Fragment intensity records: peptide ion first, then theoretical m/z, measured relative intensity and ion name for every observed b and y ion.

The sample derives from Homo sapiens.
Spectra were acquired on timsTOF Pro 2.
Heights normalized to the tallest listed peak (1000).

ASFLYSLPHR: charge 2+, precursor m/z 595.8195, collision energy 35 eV
312.178|274 y2
409.231|704 y3
419.229|322 b4
522.315|182 y4
609.347|574 y5
772.410|1000 y6
885.494|296 y7

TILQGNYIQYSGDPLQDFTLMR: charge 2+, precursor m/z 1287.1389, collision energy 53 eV
215.139|958 b2
306.159|1000 y2
328.223|576 b3
456.282|687 b4
520.291|220 y4
627.346|695 b6
667.360|873 y5
782.387|542 y6
790.409|508 b7
903.493|432 b8
910.445|373 y7
1031.552|415 b9
1120.582|407 y9
1194.615|441 b10
1292.630|76 y11
1379.662|534 y12
1453.696|441 b13
1670.784|720 y14

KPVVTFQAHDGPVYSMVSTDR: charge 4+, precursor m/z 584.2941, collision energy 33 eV
391.194|407 y3
478.226|883 y4
504.785|752 b9^2
525.340|600 b5
577.294|1000 y5
590.809|607 b11^2
639.336|779 b12^2
688.870|634 b13^2
708.334|903 y6
770.401|634 b14^2
795.367|255 y7
800.466|490 b7
813.917|262 b15^2
871.504|276 b8
879.438|648 b16^2
958.430|683 y8
1057.498|724 y9

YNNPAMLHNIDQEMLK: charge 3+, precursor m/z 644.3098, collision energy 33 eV
260.197|300 y2
278.114|700 b2
391.237|399 y3
392.156|280 b3
471.219|222 b8^2
520.280|428 y4
560.246|329 b5
564.279|387 y9^2
620.821|218 y10^2
642.296|169 b11^2
648.339|588 y5
686.342|551 y11^2
721.860|226 y12^2
763.365|580 y6
770.387|741 y13^2
827.408|1000 y14^2
876.450|82 y7
884.429|428 y15^2
941.430|181 b8
990.492|379 y8
1127.551|280 y9
1240.635|210 y10

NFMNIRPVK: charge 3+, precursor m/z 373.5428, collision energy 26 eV
246.181|194 y2
306.713|416 y5^2
343.234|448 y3
363.735|187 y6^2
429.255|333 y7^2
499.335|327 y4
612.419|286 y5
726.462|1000 y6
857.503|146 y7

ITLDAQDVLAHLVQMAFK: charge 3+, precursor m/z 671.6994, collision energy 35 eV
365.218|329 y3
496.259|455 y4
579.329|602 y10^2
624.317|671 y5
628.863|923 y11^2
723.386|336 y6
750.406|336 y13^2
785.924|518 y14^2
836.470|378 y7
843.438|552 y15^2
856.441|503 b8
899.980|1000 y16^2
950.503|594 y17^2
973.529|699 y8
1044.566|587 y9
1157.650|182 y10
1177.621|322 b11

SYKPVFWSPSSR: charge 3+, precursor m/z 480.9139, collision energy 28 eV
223.622|407 y4^2
262.151|310 y2
349.183|376 y3
360.177|40 y6^2
379.198|398 b3
446.236|412 y4
454.737|412 b7^2
476.250|350 b4
498.253|575 b8^2
531.772|323 y9^2
533.268|1000 y5
575.319|491 b5
590.295|257 b10^2
595.819|637 y10^2
677.351|389 y11^2
719.347|491 y6
722.387|544 b6
866.416|491 y7
908.466|208 b7
965.484|217 y8
1062.537|319 y9

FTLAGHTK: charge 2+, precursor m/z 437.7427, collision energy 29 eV
385.219|271 y3
442.241|297 y4
490.266|470 b5
513.278|1000 y5
626.362|944 y6
727.410|750 y7
728.373|302 b7